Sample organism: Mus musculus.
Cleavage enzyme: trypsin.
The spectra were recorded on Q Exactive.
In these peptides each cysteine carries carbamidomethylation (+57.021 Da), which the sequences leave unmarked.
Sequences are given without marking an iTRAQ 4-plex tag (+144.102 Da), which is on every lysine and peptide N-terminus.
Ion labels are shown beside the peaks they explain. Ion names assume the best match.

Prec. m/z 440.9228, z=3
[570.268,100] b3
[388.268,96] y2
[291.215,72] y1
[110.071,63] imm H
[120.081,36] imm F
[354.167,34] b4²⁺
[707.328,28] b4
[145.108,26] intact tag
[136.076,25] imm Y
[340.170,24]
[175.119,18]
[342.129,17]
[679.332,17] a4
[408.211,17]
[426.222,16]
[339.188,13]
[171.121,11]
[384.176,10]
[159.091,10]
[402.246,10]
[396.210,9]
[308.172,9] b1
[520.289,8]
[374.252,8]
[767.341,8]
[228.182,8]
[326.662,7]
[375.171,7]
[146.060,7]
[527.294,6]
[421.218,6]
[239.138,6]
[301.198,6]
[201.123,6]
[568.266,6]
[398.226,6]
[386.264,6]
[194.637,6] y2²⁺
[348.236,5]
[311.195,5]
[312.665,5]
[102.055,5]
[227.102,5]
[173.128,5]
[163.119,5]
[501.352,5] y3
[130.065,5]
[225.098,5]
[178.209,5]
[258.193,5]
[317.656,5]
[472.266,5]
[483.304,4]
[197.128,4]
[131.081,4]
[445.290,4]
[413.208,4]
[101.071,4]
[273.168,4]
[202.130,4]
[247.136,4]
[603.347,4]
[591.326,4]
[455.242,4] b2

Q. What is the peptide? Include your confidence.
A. YFDHLIPK
Reliability: very strong

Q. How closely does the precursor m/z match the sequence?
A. A theoretical m/z of 440.9233 puts the error at -1.2 ppm.

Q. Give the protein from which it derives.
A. Beta-galactosidase-1-like protein 3 (Glb1l3, A2RSQ1), residues 176 to 183.

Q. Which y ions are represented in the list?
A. y1, y2 and y3.

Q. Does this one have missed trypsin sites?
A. There are none.